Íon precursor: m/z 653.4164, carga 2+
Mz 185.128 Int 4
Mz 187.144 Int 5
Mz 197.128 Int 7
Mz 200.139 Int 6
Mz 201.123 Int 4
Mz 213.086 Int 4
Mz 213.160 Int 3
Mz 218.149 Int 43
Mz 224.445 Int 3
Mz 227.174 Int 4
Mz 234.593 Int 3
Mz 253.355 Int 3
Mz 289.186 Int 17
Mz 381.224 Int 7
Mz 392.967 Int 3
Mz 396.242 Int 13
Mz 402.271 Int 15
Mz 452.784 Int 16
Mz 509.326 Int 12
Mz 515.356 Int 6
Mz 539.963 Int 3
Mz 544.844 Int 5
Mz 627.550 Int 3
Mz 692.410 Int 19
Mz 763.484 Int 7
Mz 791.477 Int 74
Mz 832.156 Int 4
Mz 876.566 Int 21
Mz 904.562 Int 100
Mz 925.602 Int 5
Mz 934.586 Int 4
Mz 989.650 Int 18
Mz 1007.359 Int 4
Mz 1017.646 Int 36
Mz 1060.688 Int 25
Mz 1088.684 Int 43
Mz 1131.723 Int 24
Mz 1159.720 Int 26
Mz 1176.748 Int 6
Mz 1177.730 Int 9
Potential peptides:
- (-17.03)-QIRPTLVILAAK: very high, 99%
Modified residues: cyclisation to pyroglutamate on the N-terminus; Calculated mass: 1304.8180 Da; Intensity explained: 91%; Bonds covered: 7 of 11; Species: Chlorobaculum tepidum; Stretches of unproven order: Q1-R3, P4-L6
Peaks accounted for: int. LA (185.128), a2 (197.128), y2-18 (200.139), y2-17 (201.123), int. LV (213.160), y2 (218.149), int. IL (227.174), y3 (289.186), b3 (381.224), b7^2 (396.242), y4 (402.271), b8^2 (452.784), b9^2 (509.326), y5 (515.356), b10^2 (544.844), b6 (692.410), a7 (763.484), b7 (791.477), a8 (876.566), b8 (904.562), y9 (925.602), a9 (989.650), b9 (1017.646), a10 (1060.688), b10 (1088.684), a11 (1131.723), b11 (1159.720)

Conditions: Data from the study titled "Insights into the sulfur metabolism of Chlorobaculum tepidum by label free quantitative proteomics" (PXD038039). Species sampled: Chlorobaculum tepidum TLS. Recorded for this sample: material: extracellular sulfur globules; time: 40 hours post incubation. The digest was prepared with trypsin. Dissociation method: HCD.